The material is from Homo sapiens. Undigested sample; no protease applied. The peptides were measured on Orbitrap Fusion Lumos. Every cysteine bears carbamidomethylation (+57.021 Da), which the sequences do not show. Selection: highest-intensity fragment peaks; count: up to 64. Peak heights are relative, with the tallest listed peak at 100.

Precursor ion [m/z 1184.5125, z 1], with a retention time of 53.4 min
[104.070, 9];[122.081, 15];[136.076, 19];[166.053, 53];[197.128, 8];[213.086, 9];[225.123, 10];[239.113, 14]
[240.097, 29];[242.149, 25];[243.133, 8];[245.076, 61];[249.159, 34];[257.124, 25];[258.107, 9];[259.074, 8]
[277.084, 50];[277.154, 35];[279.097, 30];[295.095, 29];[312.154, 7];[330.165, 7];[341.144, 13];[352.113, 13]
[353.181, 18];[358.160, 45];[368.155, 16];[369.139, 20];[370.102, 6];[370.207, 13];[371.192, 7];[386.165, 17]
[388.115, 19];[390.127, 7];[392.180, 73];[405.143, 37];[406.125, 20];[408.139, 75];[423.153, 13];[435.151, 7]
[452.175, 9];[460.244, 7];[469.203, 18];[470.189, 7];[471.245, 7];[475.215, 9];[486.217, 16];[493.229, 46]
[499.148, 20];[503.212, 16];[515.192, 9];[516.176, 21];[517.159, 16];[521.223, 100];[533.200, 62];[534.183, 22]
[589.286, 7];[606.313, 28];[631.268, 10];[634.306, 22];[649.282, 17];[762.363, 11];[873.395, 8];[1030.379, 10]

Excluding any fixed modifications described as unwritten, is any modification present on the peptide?
Yes. Modification list: oxidation on M9.

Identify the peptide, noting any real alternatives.
IYDEIQQEM(ox)
Assignment confidence: 0.99
Lower-ranked matches: n/a

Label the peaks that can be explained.
b4 521.223 | int. YDE 408.139 | b3 392.180 | y4-H2O 533.200 | y1 166.053 | y2-H2O 277.084 | a4 493.229 | int. DEI 358.160 | y3-H2O 405.143 | b2 277.154 | a2 249.159 | y2 295.095 | a5 606.313 | b5 634.306 | y4-NH3 534.183 | Imm-Y 136.076 | int. EIQ-H2O 353.181 | int. QQE 386.165 | int. QQE-H2O 368.155 | b4-H2O 503.212 | int. DEIQ 486.217 | y3 423.153 | int. IQQ 370.207 | b6 762.363 | b7-NH3 873.395 | int. EIQ 371.192 | int. YDE-H2O 390.127

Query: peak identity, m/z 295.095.
The ion y2 gives the peak at m/z 295.095; it corresponds to the last 2 residues (EM), charge 1+.

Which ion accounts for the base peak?
m/z 521.223 is due to b4, that is, the first 4 residues (IYDE), charge 1+.

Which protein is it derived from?
DNA-binding protein SATB1 (SATB1, Q01826), residues 498 to 506 (other genes whose proteins hold it: 1).